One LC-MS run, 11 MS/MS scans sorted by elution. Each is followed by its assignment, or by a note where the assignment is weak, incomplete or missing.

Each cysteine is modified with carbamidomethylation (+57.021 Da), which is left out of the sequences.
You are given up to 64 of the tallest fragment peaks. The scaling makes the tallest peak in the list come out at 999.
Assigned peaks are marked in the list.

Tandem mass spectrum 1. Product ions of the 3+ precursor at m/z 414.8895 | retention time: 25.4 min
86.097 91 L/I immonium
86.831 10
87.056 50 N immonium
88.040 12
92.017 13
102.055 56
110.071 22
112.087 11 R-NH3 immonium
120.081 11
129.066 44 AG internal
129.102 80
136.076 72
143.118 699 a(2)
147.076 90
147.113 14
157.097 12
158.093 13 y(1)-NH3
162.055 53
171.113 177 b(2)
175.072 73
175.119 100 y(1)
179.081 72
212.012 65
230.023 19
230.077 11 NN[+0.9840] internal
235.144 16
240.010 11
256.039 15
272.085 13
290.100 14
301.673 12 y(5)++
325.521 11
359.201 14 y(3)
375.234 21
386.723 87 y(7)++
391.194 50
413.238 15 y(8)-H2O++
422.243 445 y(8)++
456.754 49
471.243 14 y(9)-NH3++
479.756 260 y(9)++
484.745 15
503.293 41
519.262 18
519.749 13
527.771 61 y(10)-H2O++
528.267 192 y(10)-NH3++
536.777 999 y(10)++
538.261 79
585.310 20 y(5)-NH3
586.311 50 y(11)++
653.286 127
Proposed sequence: AVNN[+0.9840]AGISRPSR
Confidence in the match: secure, 99%

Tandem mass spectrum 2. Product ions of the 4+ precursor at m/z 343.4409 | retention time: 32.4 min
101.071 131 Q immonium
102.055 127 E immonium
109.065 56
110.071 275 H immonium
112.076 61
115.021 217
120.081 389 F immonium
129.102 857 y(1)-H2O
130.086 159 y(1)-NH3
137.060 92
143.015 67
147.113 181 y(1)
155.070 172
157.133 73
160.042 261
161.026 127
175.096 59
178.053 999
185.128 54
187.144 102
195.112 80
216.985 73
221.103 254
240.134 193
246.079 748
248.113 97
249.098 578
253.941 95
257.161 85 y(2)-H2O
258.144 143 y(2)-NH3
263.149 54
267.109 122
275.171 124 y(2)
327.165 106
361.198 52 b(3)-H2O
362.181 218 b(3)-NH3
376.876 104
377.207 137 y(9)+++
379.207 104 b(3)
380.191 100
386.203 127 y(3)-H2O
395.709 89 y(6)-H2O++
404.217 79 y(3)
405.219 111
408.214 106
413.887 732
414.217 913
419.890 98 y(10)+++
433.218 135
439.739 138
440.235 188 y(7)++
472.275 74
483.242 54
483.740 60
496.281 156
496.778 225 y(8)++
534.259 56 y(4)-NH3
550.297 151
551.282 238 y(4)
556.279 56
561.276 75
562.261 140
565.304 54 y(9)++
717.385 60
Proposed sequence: LQHLAEKFQ[+0.9840]QK
Confidence in the match: probable, 90%
Not ruled out: LQ[+0.9840]HLAEKFQQK (outside chance, 5%)
The fragments leave the site open.

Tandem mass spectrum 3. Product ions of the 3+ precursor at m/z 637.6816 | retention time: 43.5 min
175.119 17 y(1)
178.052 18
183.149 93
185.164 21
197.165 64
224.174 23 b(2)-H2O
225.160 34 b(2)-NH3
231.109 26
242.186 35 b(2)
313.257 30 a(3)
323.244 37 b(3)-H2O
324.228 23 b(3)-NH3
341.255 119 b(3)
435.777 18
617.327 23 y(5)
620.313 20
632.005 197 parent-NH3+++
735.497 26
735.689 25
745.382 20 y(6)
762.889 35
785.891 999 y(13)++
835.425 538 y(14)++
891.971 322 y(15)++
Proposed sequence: KLVPS[+27.9949]RDQTLQEELAR
Confidence in the match: outside chance, 20%
Not ruled out: KLVPSRDQT[+27.9949]LQEELAR (outside chance, 20%)
The fragments leave the site open.

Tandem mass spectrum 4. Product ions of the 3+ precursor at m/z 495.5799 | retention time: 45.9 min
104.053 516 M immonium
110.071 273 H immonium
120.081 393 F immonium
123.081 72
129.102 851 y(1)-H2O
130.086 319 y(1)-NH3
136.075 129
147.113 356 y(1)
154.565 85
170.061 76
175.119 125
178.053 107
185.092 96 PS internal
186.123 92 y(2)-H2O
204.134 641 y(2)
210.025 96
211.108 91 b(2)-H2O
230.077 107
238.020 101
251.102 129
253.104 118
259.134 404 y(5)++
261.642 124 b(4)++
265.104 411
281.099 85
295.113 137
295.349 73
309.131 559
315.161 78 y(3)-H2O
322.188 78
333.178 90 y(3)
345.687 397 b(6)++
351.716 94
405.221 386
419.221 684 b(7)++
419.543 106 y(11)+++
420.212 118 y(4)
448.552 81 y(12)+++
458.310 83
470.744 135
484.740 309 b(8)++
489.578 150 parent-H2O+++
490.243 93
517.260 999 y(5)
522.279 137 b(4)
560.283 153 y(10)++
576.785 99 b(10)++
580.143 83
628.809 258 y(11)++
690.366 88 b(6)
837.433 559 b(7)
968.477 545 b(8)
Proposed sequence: [+27.9949]-LSHRPAFMPSEGK
Confidence in the match: favoured, 65%
Not ruled out: LS[+27.9949]HRPAFMPSEGK (outside chance, 25%)
The fragments leave the site open.

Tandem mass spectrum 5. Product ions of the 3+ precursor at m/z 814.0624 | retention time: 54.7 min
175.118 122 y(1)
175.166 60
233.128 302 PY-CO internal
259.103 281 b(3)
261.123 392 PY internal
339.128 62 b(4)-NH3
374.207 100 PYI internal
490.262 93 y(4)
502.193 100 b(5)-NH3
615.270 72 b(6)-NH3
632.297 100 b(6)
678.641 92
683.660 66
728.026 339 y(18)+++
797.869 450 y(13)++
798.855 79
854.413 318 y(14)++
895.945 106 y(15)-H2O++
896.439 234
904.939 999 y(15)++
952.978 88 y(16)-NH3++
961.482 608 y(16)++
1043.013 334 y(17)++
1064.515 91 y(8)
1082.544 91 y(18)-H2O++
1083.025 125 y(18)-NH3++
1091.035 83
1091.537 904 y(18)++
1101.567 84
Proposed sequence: SGNPYITLSSQDINNKW[+31.9898]DTVR
Confidence in the match: outside chance, 35%

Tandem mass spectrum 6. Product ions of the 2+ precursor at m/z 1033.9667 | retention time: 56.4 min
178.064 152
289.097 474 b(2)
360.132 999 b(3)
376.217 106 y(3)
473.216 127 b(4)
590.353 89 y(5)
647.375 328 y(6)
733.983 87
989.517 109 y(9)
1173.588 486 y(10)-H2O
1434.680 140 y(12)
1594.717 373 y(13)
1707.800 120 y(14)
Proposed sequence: CQAICDQW[+15.9949]DNLGTLTQK
Confidence in the match: favoured, 70%

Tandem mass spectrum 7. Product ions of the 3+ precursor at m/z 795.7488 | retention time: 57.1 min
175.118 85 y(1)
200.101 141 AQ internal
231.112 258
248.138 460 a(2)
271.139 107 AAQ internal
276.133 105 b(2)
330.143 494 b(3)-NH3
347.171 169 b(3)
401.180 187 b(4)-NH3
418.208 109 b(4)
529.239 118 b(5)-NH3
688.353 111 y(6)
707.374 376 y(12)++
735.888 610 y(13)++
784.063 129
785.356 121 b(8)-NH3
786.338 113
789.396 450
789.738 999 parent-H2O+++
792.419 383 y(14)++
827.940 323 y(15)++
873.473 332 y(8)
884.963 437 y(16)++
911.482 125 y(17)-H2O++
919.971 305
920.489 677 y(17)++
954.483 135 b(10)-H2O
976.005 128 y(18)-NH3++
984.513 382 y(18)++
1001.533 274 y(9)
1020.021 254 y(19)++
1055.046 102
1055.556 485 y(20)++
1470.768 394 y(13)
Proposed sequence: QFAAQANAIGPW[+15.9949]IQGKVEEVGR
Confidence in the match: favoured, 65%
Not ruled out: QFAAQANAIGP[+15.9949]WIQGKVEEVGR (outside chance, 5%)
The fragments leave the site open.

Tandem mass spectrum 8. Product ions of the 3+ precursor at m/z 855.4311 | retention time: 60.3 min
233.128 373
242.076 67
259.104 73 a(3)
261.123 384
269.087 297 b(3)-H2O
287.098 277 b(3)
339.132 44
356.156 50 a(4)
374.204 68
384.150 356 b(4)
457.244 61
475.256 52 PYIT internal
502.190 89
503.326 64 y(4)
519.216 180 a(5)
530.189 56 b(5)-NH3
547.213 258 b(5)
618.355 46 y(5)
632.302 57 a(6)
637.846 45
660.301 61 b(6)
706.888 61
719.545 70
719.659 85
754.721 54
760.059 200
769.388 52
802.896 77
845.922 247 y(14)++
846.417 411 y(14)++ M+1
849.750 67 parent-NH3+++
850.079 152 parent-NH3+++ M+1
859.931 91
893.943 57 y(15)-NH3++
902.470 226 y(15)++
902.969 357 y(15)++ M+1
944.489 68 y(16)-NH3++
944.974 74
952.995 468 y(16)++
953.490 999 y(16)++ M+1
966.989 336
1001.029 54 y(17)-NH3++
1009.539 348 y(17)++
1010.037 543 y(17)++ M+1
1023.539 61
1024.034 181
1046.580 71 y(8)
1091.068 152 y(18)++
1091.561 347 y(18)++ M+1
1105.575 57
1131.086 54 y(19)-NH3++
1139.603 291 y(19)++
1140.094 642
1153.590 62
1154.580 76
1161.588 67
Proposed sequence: [+27.9949]-SGNPYITLSSQDINNKWDTVRK
Confidence in the match: outside chance, 30%
Not ruled out: S[+27.9949]GNPYITLSSQDINNKWDTVRK (outside chance, 10%)
The fragments leave the site open.

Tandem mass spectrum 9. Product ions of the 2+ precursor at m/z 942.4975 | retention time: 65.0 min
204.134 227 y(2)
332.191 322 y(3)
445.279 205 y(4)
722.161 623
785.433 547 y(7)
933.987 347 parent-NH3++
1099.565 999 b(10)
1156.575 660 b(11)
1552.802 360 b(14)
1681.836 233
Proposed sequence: [+27.9949]-RQFAAQANAIGPWIQGK
Confidence in the match: outside chance, 30%

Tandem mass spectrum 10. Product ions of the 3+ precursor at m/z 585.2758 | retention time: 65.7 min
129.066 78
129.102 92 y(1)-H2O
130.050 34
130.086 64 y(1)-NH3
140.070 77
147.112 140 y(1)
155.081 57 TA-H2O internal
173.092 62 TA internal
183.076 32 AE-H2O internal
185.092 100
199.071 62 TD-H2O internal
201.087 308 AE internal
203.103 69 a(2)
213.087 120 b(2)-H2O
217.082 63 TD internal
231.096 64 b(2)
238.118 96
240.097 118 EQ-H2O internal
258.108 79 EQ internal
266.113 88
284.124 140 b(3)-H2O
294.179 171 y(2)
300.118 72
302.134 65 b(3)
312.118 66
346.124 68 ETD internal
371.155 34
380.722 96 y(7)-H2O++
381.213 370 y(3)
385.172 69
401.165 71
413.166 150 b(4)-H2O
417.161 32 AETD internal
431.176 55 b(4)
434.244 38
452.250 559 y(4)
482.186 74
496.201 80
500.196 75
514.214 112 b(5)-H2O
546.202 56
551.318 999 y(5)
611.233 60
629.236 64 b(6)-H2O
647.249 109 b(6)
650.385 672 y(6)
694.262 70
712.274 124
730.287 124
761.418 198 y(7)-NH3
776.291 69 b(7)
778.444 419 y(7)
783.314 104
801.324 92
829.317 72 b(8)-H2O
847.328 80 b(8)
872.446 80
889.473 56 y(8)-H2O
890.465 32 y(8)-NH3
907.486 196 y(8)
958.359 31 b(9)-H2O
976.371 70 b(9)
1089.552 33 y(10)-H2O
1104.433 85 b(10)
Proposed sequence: ETAETDT[+27.9949]AEQVVASFK
Confidence in the match: probable, 85%

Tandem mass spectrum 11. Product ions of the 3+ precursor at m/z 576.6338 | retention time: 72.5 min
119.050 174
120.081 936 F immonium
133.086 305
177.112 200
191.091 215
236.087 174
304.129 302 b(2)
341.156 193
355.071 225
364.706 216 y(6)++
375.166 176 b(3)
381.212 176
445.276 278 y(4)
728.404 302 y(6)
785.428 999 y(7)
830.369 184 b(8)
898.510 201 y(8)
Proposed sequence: [+27.9949]-QFAAQANAIGPWIQGK
Confidence in the match: uncertain, 40%

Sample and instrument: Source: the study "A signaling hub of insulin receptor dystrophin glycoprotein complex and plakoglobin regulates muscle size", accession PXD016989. Sample origin: Mus musculus. The study asks how plakoglobin, the dystrophin glycoprotein complex and the insulin receptor form a signaling assembly that controls mouse skeletal muscle size. Plakoglobin-containing protein complexes from mouse muscle were purified by chromatography (gel filtration, anion exchange or 6His-plakoglobin pull-down), separated by SDS-PAGE and identified by mass spectrometry. The sample: extract: anion exchange (Resource Q) protein complex fraction, SDS-PAGE lane in-gel digest. Peptides were generated by digestion with trypsin. The mass spectrometer used was Q Exactive, with HCD as the fragmentation method.